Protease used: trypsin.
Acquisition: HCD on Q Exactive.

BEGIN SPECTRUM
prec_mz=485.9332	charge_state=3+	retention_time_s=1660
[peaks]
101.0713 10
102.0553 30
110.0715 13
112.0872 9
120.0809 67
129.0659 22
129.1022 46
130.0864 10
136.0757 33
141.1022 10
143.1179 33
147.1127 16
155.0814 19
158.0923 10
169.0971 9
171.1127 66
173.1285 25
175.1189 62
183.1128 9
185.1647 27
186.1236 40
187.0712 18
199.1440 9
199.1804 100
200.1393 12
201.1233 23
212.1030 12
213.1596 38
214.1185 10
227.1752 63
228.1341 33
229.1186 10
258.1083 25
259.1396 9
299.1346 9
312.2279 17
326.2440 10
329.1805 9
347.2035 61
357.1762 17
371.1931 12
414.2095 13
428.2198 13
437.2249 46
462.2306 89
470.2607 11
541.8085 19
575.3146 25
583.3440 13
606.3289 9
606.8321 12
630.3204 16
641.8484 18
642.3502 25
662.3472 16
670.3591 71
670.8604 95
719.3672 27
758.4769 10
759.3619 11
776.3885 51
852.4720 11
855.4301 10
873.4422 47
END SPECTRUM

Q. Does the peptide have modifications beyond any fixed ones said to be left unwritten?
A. No modification to report.

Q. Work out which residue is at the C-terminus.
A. It is arginine (R).

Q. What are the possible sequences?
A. IIVAGEPGGSIDATR (high)

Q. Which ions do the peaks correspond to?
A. 175.1189 y1 | 347.2035 y3 | 462.2306 y4 | 575.3146 y5 | 662.3472 y6 | 719.3672 y7 | 776.3885 y8 | 873.4422 y9 | 437.2249 y9²⁺ | 227.1752 b2 | 326.2440 b3 | 583.3440 b6 | 158.0923 y1-NH3 | 259.1396 y2-NH3 | 759.3619 y8-NH3 | 855.4301 y9-H2O | 428.2198 y9-H2O²⁺ | 199.1804 a2 | 212.1030 int(PGG) | 228.1341 int(VAG) | 258.1083 int(AGE) | 299.1346 int(PGGS) | 357.1762 int(VAGE) | 102.0553 immonium E | 112.0872 immonium R-NH3

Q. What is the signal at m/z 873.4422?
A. m/z 873.4422 corresponds to y9, i.e. the last 9 residues (PGGSIDATR), charge 1+.

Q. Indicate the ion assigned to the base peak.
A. What appears at m/z 199.1804 is a2, namely the first 2 residues (II), charge 1+, minus CO.